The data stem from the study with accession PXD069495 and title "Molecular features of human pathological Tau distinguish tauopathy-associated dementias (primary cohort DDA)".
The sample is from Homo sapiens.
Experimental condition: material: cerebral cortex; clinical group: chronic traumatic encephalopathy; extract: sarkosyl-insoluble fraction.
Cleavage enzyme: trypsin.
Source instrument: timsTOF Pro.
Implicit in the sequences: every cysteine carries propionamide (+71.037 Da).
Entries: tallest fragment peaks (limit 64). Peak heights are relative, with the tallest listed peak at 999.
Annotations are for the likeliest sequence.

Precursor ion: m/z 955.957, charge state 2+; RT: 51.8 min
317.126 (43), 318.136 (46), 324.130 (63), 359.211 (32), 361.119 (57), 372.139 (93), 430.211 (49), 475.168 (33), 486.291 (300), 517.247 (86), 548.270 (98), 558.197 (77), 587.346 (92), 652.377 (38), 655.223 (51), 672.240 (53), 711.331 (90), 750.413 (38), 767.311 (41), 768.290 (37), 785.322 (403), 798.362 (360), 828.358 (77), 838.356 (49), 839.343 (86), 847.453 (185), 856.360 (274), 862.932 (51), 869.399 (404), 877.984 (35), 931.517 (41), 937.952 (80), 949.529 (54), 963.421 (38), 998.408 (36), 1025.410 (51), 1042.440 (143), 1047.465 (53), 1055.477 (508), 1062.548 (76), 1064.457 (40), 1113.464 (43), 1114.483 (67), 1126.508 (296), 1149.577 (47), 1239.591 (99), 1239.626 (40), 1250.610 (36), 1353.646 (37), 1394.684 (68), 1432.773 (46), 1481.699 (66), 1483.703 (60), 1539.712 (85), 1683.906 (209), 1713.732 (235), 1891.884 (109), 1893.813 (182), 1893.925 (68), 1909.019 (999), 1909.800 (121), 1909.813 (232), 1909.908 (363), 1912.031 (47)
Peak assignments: y4 at 486.291 | y5 at 587.346 | y6 at 750.413 | y7 at 847.453 | y9 at 1062.548 | y10 at 1149.577 | y11 at 1250.610 | y13 at 1394.684 | y14 at 1481.699 | b3 at 317.126 | b4 at 430.211 | b5 at 517.247 | b10 at 963.421 | b11 at 1064.457
Ranking:
* GMQLSGSTSNTPYTPLEK, probability 0.90
PTMs: none; Matched intensity: 15%; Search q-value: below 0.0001; Organism: Homo sapiens; Stretches of unproven order: G1-Q3, G6-S7, P15-K18